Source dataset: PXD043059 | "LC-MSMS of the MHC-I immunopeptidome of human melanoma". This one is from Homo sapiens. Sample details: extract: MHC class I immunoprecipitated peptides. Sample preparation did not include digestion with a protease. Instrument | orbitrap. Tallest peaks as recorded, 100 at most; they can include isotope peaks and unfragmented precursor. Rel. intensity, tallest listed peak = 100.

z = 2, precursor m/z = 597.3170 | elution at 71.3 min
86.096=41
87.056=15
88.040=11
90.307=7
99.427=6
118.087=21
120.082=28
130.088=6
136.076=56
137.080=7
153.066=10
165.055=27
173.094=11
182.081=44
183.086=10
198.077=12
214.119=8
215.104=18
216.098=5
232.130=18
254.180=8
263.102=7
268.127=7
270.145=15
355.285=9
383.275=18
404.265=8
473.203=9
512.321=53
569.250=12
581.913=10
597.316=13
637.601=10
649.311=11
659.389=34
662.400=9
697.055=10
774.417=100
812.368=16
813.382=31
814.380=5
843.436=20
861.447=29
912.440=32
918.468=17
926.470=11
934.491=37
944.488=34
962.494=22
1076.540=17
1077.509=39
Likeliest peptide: RLLEFDSTNV
Confidence: fairly confident
Not ruled out: n/a
Molecular formula: C52H84N14O18
Mass error: +8.9 ppm
Bonds covered: 7 of 9
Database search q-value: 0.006
Protein: Glycosylated lysosomal membrane protein (GLMP, Q8WWB7)
Measured neutral mass: 1192.619 Da
Ion assignments:
m/z 118.09: y1
m/z 232.13: y2
m/z 383.28: b3
m/z 512.32: b4
m/z 659.39: b5
m/z 774.42: b6
m/z 861.45: b7
m/z 962.49: b8
m/z 1076.54: b9
m/z 214.12: y2-H2O
m/z 215.10: y2-NH3
m/z 843.44: b7-H2O
m/z 944.49: b8-H2O
m/z 355.29: a3
m/z 597.32: precursor^2
m/z 216.10: internal TN
m/z 263.10: internal FD
m/z 86.10: L/I immonium
m/z 87.06: N immonium
m/z 88.04: D immonium
m/z 120.08: F immonium